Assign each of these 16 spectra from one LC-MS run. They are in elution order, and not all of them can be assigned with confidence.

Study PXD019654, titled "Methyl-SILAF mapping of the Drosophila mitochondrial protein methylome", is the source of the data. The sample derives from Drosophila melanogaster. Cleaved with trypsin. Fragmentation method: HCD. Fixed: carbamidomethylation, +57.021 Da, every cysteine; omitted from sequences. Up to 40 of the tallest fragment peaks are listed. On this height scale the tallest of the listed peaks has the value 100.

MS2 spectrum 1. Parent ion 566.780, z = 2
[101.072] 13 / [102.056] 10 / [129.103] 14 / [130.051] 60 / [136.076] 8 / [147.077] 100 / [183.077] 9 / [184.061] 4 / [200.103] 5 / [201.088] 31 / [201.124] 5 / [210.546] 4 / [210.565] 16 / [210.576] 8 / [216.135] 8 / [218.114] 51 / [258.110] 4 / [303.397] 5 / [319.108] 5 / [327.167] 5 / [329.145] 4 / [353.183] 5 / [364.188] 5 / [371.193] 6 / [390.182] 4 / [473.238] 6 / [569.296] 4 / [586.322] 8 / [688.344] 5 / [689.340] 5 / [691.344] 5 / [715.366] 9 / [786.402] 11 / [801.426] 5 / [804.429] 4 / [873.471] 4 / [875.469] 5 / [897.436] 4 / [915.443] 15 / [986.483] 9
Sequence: SKEQLEAEAQ
Match probability: 0.98
Other possibilities: n/a
Modified residues: none | Molecular formula: C46H77N13O20 | Monoisotopic mass: 1131.5408 Da | Species: Drosophila melanogaster | Observed mass: 1131.545 Da | Specificity: one end was not made by the enzyme
Matched peaks: 147.077 y1 | 218.114 y2 | 216.135 b2 | 473.238 b4 | 586.322 b5 | 715.366 b6 | 786.402 b7 | 915.443 b8 | 986.483 b9 | 130.051 y1-NH3 | 200.103 y2-H2O | 201.088 y2-NH3 | 329.145 y3-H2O | 327.167 b3-H2O | 569.296 b5-NH3 | 897.436 b8-H2O | 258.110 EQ internal | 353.183 EQL-H2O internal | 371.193 EQL internal | 101.072 imm(Q) | 102.056 imm(E)

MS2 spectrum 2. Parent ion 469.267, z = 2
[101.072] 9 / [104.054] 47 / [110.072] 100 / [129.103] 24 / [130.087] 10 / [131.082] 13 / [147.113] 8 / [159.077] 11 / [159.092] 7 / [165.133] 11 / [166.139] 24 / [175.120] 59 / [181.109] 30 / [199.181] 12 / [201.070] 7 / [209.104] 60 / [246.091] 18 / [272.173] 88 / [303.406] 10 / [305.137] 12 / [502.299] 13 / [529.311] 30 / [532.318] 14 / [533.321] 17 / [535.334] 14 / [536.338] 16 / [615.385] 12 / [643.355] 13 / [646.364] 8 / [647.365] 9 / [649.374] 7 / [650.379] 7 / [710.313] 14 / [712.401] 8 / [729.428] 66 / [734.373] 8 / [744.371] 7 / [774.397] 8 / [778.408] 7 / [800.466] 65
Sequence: HANIVLDR
Match probability: 0.99
Other possibilities: n/a
Modified residues: none | Molecular formula: C40H68N14O12 | Monoisotopic mass: 936.5141 Da | Species: Drosophila melanogaster | Observed mass: 936.519 Da | Specificity: one end was not made by the enzyme
Matched peaks: 175.120 y1 | 502.299 y4 | 615.385 y5 | 729.428 y6 | 800.466 y7 | 209.104 b2 | 712.401 y6-NH3 | 305.137 b3-H2O | 181.109 a2 | 110.072 imm(H)

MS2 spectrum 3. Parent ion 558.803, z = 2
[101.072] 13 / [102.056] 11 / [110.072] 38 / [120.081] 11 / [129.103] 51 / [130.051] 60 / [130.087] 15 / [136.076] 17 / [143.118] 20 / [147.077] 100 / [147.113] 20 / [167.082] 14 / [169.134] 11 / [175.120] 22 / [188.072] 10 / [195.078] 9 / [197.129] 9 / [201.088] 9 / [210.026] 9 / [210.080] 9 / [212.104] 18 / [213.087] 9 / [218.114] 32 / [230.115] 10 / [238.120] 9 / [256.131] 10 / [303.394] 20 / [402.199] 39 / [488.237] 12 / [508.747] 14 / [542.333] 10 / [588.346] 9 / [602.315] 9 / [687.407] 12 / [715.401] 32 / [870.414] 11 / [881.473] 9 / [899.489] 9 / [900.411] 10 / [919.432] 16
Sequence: KVTGTDIPSAQ
Match probability: 0.80
Other possibilities: n/a
Observed mass: 1115.591 Da
Matched peaks: 147.077 y1 | 218.114 y2 | 402.199 y4 | 602.315 b6 | 715.401 b7 | 899.489 b9 | 130.051 y1-NH3 | 201.088 y2-NH3 | 881.473 b9-H2O | 687.407 a7 | 238.120 PSA-H2O internal | 256.131 PSA internal | 101.072 imm(Q)

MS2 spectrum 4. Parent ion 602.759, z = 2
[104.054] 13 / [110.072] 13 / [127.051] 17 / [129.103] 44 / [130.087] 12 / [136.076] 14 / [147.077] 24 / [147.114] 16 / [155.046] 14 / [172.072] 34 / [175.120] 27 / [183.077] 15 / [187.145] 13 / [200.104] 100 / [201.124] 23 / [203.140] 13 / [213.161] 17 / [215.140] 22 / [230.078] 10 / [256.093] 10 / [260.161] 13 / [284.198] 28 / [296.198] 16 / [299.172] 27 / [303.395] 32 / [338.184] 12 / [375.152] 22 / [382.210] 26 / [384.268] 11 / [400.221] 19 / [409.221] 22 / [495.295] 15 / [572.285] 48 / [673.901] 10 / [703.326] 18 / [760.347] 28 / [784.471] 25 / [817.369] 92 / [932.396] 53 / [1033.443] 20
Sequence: GNTDGGMYAYR
Match probability: 0.99
Other possibilities: n/a
Modified residues: none | Molecular formula: C50H73N15O18S | Monoisotopic mass: 1203.4979 Da | Species: Drosophila melanogaster | Observed mass: 1203.503 Da | Specificity: one end was not made by the enzyme
Matched peaks: 175.120 y1 | 338.184 y2 | 409.221 y3 | 572.285 y4 | 703.326 y5 | 760.347 y6 | 817.369 y7 | 932.396 y8 | 1033.443 y9 | 172.072 b2 | 155.046 b2-NH3 | 256.093 b3-NH3 | 230.078 DGG internal | 104.054 imm(M) | 136.076 imm(Y)

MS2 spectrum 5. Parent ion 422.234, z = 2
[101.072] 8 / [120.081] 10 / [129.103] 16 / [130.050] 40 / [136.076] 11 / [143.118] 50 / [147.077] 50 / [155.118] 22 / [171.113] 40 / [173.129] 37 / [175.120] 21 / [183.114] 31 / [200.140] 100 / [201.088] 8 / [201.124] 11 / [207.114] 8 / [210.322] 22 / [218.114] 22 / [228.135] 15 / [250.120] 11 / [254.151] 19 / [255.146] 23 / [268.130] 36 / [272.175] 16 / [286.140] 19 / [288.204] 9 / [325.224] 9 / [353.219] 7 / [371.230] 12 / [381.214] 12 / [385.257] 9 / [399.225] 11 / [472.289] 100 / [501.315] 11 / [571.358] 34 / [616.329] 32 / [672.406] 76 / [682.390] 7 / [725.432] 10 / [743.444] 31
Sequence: NLPSTIAQ
Match probability: 0.40
Other possibilities: n/a
Observed mass: 842.453 Da
Matched peaks: 147.077 y1 | 218.114 y2 | 616.329 y6 | 228.135 b2 | 130.050 y1-NH3 | 201.088 y2-NH3 | 200.140 a2 | 268.130 PST-H2O internal | 286.140 PST internal | 399.225 LPST internal | 101.072 imm(Q)

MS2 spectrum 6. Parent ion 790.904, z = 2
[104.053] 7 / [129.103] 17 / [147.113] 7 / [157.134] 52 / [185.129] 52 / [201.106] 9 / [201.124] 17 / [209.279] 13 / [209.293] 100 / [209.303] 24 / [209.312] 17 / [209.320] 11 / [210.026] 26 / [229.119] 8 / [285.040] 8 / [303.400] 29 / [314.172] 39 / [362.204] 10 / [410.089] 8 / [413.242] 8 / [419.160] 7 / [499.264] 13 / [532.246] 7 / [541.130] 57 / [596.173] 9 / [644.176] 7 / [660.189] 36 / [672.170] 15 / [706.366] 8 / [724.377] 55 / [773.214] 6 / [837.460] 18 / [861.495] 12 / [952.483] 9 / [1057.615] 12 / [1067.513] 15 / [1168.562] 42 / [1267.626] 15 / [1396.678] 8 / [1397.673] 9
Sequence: AIEVTDDLPQHGTGK
Match probability: 0.99
Other possibilities: n/a
Modified residues: none | Molecular formula: C67H109N19O25 | Monoisotopic mass: 1579.7842 Da | Species: Drosophila melanogaster | Observed mass: 1579.793 Da | Specificity: one end was not made by the enzyme
Matched peaks: 147.113 y1 | 362.204 y4 | 499.264 y5 | 724.377 y7 | 837.460 y8 | 952.483 y9 | 1067.513 y10 | 1168.562 y11 | 1267.626 y12 | 1396.678 y13 | 185.129 b2 | 314.172 b3 | 413.242 b4 | 129.103 y1-H2O | 706.366 y7-H2O | 157.134 a2 | 201.124 VT internal | 229.119 EV internal | 1397.673 y13 M+1

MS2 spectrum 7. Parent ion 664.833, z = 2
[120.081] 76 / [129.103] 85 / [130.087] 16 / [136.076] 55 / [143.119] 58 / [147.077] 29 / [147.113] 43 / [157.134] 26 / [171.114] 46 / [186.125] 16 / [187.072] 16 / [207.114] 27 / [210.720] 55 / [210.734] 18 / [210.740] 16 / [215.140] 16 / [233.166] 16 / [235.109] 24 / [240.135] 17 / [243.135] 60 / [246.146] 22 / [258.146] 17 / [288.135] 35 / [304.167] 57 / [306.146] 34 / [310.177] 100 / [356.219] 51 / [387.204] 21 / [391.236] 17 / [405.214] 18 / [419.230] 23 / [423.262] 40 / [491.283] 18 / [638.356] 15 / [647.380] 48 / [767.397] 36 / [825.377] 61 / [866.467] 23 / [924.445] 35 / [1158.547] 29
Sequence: AVSFVGSDQAGKY
Match probability: 0.80
Other possibilities: n/a
Observed mass: 1327.651 Da
Matched peaks: 310.177 y2 | 825.377 y8 | 924.445 y9 | 1158.547 y11 | 171.114 b2 | 258.146 b3 | 405.214 b4 | 240.135 b3-H2O | 387.204 b4-H2O | 143.119 a2 | 304.167 FVG internal | 120.081 imm(F) | 136.076 imm(Y)

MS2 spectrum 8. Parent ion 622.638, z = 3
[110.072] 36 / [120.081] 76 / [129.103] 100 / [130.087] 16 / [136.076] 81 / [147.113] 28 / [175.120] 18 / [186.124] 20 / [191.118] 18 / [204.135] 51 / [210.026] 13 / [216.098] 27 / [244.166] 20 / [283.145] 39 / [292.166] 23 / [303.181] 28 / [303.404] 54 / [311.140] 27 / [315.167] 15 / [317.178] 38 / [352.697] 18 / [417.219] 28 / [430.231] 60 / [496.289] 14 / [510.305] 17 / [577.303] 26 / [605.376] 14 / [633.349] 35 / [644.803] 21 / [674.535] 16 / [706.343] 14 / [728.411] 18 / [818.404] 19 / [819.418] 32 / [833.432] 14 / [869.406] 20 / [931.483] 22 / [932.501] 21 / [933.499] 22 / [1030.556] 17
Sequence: ERLPHAEYYEFPEGK picked at isotope +1
Match probability: 0.99
Other possibilities: n/a
Modified residues: none | Molecular formula: C86H121N21O26 | Monoisotopic mass: 1863.8792 Da | Observed mass: 1864.892 Da (M+1 peak)
Matched peaks: 147.113 y1 | 204.135 y2 | 430.231 y4 | 577.303 y5 | 706.343 y6 | 869.406 y7 | 496.289 b4 | 633.349 b5 | 317.178 b5++ | 352.697 b6++ | 833.432 b7 | 417.219 b7++ | 644.803 b10++ | 129.103 y1-H2O | 130.087 y1-NH3 | 186.124 y2-H2O | 315.167 y3-H2O | 191.118 b3-H2O++ | 110.072 imm(H) | 120.081 imm(F) | 136.076 imm(Y)

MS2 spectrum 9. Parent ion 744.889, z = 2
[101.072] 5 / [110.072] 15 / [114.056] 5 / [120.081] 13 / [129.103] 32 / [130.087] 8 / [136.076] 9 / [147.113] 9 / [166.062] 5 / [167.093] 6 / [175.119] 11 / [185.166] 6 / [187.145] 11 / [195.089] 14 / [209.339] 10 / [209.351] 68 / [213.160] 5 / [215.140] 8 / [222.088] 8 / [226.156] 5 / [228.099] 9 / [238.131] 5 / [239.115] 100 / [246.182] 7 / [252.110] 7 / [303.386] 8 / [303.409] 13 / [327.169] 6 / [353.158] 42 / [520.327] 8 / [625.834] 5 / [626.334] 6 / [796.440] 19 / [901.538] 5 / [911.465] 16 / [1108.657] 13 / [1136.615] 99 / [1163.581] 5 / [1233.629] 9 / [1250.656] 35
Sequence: THNPKDFEVVFR
Match probability: 0.99
Other possibilities: n/a
Modified residues: none | Molecular formula: C68H101N19O19 | Monoisotopic mass: 1487.7521 Da | Species: Drosophila melanogaster | Observed mass: 1487.763 Da | Specificity: one end was not made by the enzyme
Matched peaks: 175.119 y1 | 520.327 y4 | 796.440 y6 | 911.465 y7 | 1136.615 y9 | 1250.656 y10 | 625.834 y10++ | 239.115 b2 | 353.158 b3 | 1233.629 y10-NH3 | 226.156 PK internal | 252.110 HN internal | 110.072 imm(H) | 120.081 imm(F) | 626.334 y10++ M+1

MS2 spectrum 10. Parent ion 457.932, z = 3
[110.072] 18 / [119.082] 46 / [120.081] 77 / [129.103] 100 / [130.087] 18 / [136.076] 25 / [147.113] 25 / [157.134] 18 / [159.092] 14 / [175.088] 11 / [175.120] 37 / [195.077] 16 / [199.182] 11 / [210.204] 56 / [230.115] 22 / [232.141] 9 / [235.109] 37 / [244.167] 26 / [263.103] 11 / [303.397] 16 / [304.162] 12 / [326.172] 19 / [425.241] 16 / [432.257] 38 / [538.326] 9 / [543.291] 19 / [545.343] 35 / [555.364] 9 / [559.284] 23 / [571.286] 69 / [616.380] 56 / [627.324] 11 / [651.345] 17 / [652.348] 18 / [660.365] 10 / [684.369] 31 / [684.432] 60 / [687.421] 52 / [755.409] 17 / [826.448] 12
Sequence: ERDGILAALKER picked at isotope +1
Match probability: 0.99
Other possibilities: n/a
Modified residues: none | Molecular formula: C58H103N19O19 | Monoisotopic mass: 1369.7678 Da | Species: Drosophila melanogaster | Observed mass: 1370.774 Da (M+1 peak)
Matched peaks: 175.120 y1 | 304.162 y2 | 432.257 y3 | 545.343 y4 | 616.380 y5 | 687.421 y6 | 571.286 b5 | 684.369 b6 | 755.409 b7 | 826.448 b8 | 543.291 a5

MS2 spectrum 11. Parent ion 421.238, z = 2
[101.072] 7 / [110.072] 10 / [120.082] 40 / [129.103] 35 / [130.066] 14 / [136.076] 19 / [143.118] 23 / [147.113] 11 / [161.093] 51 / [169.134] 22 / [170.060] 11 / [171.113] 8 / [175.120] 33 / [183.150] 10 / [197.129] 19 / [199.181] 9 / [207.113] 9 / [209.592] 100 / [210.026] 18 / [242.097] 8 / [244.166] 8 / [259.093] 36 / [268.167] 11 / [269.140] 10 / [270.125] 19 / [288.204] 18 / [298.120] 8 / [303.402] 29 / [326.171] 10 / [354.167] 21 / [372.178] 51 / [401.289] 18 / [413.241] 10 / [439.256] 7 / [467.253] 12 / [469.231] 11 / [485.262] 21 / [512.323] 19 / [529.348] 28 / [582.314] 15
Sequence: EEIIPVAA
Match probability: 0.98
Other possibilities: n/a
Modified residues: none | Molecular formula: C38H64N8O13 | Monoisotopic mass: 840.4593 Da | Species: Drosophila melanogaster | Observed mass: 840.461 Da | Specificity: one end was not made by the enzyme
Matched peaks: 161.093 y2 | 259.093 b2 | 372.178 b3 | 485.262 b4 | 582.314 b5 | 354.167 b3-H2O | 467.253 b4-H2O | 268.167 PVA internal

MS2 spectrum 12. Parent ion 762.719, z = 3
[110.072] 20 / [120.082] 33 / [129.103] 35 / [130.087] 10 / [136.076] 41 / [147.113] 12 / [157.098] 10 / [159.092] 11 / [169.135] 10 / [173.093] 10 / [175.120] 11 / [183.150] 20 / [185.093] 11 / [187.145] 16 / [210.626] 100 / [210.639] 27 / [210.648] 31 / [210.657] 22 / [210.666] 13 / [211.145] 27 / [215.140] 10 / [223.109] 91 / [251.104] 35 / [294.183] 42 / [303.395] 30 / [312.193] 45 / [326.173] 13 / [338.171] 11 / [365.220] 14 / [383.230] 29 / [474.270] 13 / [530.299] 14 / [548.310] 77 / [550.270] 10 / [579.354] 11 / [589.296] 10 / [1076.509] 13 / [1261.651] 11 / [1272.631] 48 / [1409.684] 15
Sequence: SYSPDLIVHPVLDCVDAVER picked at isotope +2
Match probability: 0.90
Other possibilities: n/a
Modified residues: only the fixed ones | Molecular formula: C100H158N26O33S | Monoisotopic mass: 2283.1205 Da | Species: Drosophila melanogaster | Observed mass: 2285.135 Da (M+2 peak)
Matched peaks: 175.120 y1 | 474.270 y4 | 589.296 y5 | 1076.509 y9 | 1272.631 y11 | 1409.684 y12 | 251.104 b2 | 223.109 a2 | 326.173 PDL internal | 110.072 imm(H) | 136.076 imm(Y)

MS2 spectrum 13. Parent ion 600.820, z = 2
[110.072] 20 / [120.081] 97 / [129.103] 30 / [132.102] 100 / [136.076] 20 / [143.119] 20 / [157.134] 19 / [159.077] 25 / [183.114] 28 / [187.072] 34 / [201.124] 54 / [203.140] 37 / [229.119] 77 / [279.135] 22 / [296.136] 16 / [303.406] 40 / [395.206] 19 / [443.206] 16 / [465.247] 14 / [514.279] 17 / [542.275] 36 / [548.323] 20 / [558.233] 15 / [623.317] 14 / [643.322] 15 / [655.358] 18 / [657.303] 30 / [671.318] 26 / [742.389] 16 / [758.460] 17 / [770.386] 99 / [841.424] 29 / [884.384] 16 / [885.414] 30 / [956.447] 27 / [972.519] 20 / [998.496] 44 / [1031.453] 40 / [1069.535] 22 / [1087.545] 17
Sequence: IDFGTHVIDAL
Match probability: 0.99
Other possibilities: n/a
Modified residues: none | Molecular formula: C55H85N13O17 | Monoisotopic mass: 1199.6186 Da | Species: Drosophila melanogaster | Observed mass: 1199.625 Da | Specificity: one end was not made by the enzyme
Matched peaks: 132.102 y1 | 203.140 y2 | 972.519 y9 | 1087.545 y10 | 229.119 b2 | 671.318 b6 | 770.386 b7 | 998.496 b9 | 1069.535 b10 | 201.124 a2 | 643.322 a6 | 742.389 a7 | 159.077 GT internal | 187.072 DA internal | 296.136 GTH internal | 395.206 GTHV internal | 443.206 FGTH internal | 465.247 HVID internal | 110.072 imm(H) | 120.081 imm(F)

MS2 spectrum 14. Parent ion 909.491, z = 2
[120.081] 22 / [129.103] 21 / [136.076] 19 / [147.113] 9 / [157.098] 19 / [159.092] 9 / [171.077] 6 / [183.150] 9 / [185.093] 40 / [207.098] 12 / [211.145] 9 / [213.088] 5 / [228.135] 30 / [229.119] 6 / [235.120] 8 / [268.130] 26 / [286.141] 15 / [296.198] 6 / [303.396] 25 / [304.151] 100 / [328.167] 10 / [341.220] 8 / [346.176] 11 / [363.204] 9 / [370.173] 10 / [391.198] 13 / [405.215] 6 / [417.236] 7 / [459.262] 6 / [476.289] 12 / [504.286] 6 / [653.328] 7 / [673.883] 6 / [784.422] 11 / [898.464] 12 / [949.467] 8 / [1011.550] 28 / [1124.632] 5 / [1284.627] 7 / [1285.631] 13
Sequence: GVAYLPSGQSTLLNLPST
Match probability: 0.90
Other possibilities: n/a
Modified residues: none | Molecular formula: C81H132N20O27 | Monoisotopic mass: 1816.9571 Da | Species: Drosophila melanogaster | Observed mass: 1816.967 Da | Specificity: one end was not made by the enzyme
Matched peaks: 207.098 y2 | 304.151 y3 | 417.236 y4 | 157.098 b2 | 228.135 b3 | 391.198 b4 | 504.286 b5 | 286.141 y3-H2O | 129.103 a2 | 363.204 a4 | 476.289 a5 | 183.150 LP-CO internal | 185.093 PS internal | 211.145 LP internal | 341.220 LLN internal | 370.173 PSGQ internal | 136.076 imm(Y)

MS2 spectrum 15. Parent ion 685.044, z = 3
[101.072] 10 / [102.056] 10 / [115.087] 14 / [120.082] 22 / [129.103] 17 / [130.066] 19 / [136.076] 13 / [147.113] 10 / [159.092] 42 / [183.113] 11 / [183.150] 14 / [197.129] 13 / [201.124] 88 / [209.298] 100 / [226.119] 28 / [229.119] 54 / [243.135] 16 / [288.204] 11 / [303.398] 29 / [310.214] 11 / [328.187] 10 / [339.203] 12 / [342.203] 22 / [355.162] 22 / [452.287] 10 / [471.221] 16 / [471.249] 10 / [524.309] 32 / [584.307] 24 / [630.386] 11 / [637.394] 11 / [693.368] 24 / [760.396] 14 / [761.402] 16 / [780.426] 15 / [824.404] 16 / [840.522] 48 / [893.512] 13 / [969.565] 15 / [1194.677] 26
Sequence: DLLEVWTPQEPIQLLEK picked at isotope +2
Match probability: 0.99
Other possibilities: n/a
Modified residues: none | Molecular formula: C95H151N21O29 | Monoisotopic mass: 2050.0987 Da | Species: Drosophila melanogaster | Observed mass: 2052.110 Da (M+2 peak)
Matched peaks: 147.113 y1 | 630.386 y5 | 840.522 y7 | 969.565 y8 | 1194.677 y10 | 229.119 b2 | 342.203 b3 | 471.249 b4 | 129.103 y1-H2O | 201.124 a2 | 339.203 PIQ internal | 355.162 PQE internal | 452.287 PIQL internal | 101.072 imm(Q) | 102.056 imm(E) | 159.092 imm(W)

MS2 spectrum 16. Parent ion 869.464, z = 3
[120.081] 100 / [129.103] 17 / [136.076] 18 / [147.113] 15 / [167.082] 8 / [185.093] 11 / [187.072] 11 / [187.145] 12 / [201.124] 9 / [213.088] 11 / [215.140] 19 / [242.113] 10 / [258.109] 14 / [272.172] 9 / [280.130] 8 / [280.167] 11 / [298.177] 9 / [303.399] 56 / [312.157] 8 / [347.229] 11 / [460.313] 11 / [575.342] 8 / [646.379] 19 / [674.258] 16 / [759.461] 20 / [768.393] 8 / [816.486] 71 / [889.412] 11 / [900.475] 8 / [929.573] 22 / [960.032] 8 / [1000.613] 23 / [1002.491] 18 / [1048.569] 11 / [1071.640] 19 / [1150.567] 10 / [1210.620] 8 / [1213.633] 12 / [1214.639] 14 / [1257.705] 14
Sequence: SFKDYTFLFAGAGEAAIGIADLTVK picked at isotope +1
Match probability: 0.99
Other possibilities: n/a
Modified residues: none | Molecular formula: C122H185N27O36 | Monoisotopic mass: 2604.3476 Da | Species: Drosophila melanogaster | Observed mass: 2605.370 Da (M+1 peak)
Matched peaks: 147.113 y1 | 347.229 y3 | 460.313 y4 | 575.342 y5 | 646.379 y6 | 759.461 y7 | 816.486 y8 | 929.573 y9 | 1000.613 y10 | 1071.640 y11 | 1257.705 y13 | 889.412 b7 | 1002.491 b8 | 129.103 y1-H2O | 187.072 GE internal | 187.145 LT-CO internal | 201.124 TV internal | 215.140 LT internal | 258.109 AGE internal | 120.081 imm(F) | 136.076 imm(Y)